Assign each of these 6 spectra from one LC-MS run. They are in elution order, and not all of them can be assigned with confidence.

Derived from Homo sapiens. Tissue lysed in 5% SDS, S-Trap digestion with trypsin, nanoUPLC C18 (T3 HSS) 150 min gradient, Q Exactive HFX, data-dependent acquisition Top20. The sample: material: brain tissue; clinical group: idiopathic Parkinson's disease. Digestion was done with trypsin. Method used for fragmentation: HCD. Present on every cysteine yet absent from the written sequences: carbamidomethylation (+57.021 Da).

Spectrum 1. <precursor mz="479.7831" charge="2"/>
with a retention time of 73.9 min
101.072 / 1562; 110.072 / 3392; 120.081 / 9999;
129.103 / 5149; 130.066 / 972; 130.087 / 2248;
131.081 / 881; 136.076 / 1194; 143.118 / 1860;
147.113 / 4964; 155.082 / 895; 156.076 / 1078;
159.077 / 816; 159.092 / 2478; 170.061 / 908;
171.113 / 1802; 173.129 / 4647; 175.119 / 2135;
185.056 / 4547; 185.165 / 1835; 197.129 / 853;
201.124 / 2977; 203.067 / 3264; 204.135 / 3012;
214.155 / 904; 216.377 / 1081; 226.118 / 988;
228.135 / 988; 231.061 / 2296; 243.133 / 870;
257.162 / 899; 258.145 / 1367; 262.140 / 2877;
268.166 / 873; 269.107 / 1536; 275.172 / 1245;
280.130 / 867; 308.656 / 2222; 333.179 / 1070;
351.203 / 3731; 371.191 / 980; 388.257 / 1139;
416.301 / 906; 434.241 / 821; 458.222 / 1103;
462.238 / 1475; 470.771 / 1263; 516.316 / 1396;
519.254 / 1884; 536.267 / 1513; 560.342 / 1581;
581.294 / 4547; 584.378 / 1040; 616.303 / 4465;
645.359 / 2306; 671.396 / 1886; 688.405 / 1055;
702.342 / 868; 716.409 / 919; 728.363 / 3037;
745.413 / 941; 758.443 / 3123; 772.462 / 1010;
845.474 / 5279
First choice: LSLEQIQK (99%)
Peaks accounted for: 101.072 (imm(Q)), 129.103 (y1-H2O), 130.087 (y1-NH3), 147.113 (y1), 173.129 (a2), 201.124 (b2), 257.162 (y2-H2O), 258.145 (y2-NH3), 275.172 (y2), 371.191 (int LEQ), 388.257 (y3), 516.316 (y4), 645.359 (y5), 758.443 (y6), 845.474 (y7)

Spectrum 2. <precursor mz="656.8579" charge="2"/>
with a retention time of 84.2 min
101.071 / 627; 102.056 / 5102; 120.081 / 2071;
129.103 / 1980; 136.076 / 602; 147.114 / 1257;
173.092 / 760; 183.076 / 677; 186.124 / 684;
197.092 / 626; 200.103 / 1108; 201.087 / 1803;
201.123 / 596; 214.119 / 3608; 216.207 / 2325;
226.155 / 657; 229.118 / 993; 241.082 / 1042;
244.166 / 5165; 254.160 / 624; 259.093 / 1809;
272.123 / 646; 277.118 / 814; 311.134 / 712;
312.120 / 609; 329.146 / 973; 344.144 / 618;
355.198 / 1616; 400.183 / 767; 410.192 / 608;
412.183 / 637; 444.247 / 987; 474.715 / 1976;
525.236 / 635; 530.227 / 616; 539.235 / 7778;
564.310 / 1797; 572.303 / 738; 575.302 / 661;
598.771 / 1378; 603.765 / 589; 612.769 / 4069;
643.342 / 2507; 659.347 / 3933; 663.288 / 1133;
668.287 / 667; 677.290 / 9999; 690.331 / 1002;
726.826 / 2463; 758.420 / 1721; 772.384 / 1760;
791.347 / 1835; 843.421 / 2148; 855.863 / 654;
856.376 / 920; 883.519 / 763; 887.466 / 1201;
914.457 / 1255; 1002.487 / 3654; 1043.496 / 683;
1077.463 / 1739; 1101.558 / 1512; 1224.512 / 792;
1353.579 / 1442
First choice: EKGDPLNIAIDK (60%)
Peaks accounted for: 102.056 (a1), 129.103 (y1-H2O), 147.114 (y1), 412.183 (b4-H2O), 575.302 (b11-NH3++), 883.519 (y8)
Likely co-fragmented peptide: RPSPHDEEEFEVEEAAEAQAEPK (4+, m/z 656.80): 244.166 (y2), 254.160 (b2), 444.247 (y4), 572.303 (y5), 643.342 (y6), 690.331 (b6), 772.384 (y7), 843.421 (y8), 914.457 (y9), 1043.496 (y10), 1077.463 (b9), 1353.579 (b11)

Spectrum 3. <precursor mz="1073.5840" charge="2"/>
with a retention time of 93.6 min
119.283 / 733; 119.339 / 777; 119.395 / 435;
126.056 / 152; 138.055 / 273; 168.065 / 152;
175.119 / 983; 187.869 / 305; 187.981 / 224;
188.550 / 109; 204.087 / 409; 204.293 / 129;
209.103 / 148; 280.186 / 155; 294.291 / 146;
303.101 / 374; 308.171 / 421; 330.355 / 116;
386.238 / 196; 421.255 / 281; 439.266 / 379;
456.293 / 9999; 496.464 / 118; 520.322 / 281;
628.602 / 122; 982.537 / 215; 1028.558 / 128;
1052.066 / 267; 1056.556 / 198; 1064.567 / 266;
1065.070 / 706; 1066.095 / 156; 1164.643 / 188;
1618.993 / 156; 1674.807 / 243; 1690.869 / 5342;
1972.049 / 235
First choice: AHVIVMAATNRPNSIDPALR (90%)
Peaks accounted for: 175.119 (y1), 209.103 (b2), 308.171 (b3), 421.255 (b4), 439.266 (y4-NH3), 456.293 (y4), 520.322 (b5), 982.537 (y9), 1064.567 (parent-H2O++), 1065.070 (parent-NH3++), 1164.643 (b11), 1690.869 (b16), 1972.049 (b19)

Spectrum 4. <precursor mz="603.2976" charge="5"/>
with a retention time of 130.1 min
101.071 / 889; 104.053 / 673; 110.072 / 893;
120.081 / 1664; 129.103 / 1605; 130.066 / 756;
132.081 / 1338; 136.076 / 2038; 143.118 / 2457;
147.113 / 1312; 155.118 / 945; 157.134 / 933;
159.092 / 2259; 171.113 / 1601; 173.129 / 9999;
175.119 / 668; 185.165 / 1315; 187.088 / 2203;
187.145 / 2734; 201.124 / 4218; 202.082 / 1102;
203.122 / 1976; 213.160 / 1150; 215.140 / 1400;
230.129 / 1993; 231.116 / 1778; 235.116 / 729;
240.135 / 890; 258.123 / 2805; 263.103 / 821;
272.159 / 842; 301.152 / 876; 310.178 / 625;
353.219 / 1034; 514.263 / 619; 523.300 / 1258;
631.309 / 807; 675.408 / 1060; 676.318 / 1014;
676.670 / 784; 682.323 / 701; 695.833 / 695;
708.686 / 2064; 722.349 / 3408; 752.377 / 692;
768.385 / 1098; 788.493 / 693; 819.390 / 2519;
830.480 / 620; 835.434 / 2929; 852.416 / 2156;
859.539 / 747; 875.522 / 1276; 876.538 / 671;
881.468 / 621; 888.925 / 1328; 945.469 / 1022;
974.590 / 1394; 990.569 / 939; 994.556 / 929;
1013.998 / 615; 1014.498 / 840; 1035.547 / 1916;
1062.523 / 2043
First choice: TVAWVSNMPHLSADIESAHIEREEYK (99%)
Peaks accounted for: 104.053 (imm(M)), 110.072 (imm(H)), 129.103 (y1-H2O), 136.076 (imm(Y)), 147.113 (y1), 159.092 (imm(W)), 173.129 (a2), 201.124 (b2), 272.159 (b3), 301.152 (int VSN), 310.178 (y2), 631.309 (y10++), 695.833 (y11++), 708.686 (y18+++), 752.377 (y12++), 819.390 (y21+++), 852.416 (y22+++), 888.925 (y15++), 945.469 (y16++), 1013.998 (y17++), 1014.498 (y17++ isotope), 1062.523 (y18++)

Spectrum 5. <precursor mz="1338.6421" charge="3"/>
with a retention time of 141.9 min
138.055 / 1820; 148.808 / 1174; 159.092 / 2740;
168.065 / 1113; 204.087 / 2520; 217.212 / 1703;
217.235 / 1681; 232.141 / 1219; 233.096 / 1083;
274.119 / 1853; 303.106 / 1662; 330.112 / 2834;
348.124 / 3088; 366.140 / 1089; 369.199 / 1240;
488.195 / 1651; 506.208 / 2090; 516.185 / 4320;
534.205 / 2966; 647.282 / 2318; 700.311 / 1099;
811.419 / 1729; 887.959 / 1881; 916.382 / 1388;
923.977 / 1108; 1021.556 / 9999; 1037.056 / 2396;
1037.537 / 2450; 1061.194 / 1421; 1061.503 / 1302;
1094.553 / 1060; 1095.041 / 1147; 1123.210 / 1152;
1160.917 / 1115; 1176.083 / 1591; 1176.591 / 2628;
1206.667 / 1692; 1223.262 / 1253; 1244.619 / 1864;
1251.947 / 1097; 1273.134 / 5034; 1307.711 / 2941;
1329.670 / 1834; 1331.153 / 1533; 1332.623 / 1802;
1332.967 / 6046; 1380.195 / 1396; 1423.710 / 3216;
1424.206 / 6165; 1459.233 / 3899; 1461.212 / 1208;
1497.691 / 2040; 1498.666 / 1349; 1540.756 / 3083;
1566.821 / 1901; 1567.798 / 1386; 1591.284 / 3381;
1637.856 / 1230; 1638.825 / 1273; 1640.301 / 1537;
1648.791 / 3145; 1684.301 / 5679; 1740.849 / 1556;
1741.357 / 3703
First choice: EMSWIADTYASTIGHYDINAHACVTGKPISQGGIHGR (99%)
Peaks accounted for: 159.092 (imm(W)), 232.141 (y2), 233.096 (a2), 274.119 (int SW), 330.112 (b3-H2O), 348.124 (b3), 369.199 (y3), 506.208 (a4), 516.185 (b4-H2O), 534.205 (b4), 647.282 (b5), 700.311 (b6-H2O), 811.419 (y8), 887.959 (y17++), 916.382 (b8-H2O), 1021.556 (y10), 1037.056 (y20++), 1094.553 (y21++), 1176.083 (y22++), 1176.591 (y22++ isotope), 1206.667 (y12), 1244.619 (y23++), 1251.947 (y35+++), 1273.134 (y24++), 1307.711 (y13), 1329.670 (y25++), 1332.623 (parent-H2O+++), 1332.967 (parent-NH3+++), 1380.195 (y26++), 1423.710 (y27++), 1424.206 (y27++ isotope), 1459.233 (y28++), 1540.756 (y29++), 1566.821 (y15), 1591.284 (y30++), 1637.856 (y16), 1640.301 (y31-NH3++), 1648.791 (y31++), 1684.301 (y32++), 1740.849 (y33++), 1741.357 (y33++ isotope)

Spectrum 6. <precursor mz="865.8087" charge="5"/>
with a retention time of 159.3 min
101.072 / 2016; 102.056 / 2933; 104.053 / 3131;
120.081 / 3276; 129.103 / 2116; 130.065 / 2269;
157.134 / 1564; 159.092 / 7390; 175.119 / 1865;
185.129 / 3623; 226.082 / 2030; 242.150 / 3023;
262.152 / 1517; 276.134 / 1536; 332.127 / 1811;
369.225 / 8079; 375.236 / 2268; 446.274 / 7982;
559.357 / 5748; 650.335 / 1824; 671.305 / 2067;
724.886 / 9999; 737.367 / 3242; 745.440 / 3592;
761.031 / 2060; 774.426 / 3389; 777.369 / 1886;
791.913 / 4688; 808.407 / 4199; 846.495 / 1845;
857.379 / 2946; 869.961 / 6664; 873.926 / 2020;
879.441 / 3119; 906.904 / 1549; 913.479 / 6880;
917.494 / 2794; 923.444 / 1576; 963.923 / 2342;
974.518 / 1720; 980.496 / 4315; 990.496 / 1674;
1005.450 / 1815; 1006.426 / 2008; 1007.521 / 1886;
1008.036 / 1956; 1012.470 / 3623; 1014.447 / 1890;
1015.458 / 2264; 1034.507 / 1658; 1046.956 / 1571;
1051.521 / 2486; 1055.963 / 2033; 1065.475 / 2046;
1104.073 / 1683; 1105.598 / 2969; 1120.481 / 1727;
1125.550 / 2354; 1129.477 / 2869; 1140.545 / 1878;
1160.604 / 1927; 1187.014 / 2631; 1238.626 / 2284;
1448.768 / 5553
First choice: MTVAHMWFDNQIHEADTTENQSGVSFDKTSATWLALSR (90%)
Peaks accounted for: 101.072 (imm(Q)), 102.056 (imm(E)), 104.053 (imm(M)), 120.081 (imm(F)), 157.134 (int LA-CO), 159.092 (imm(W)), 175.119 (y1), 185.129 (int LA), 242.150 (int QI), 262.152 (y2), 375.236 (y3), 446.274 (y4), 559.357 (y5), 671.305 (b6), 745.440 (y6), 791.913 (y14++), 846.495 (y7), 857.379 (b7), 869.961 (y16++), 913.479 (y17++), 963.923 (b16++), 1005.450 (b17-H2O++), 1014.447 (b17++), 1034.507 (y19++), 1055.963 (b18-H2O++), 1105.598 (y10), 1120.481 (b19-H2O++), 1129.477 (b19++), 1140.545 (y21-H2O++)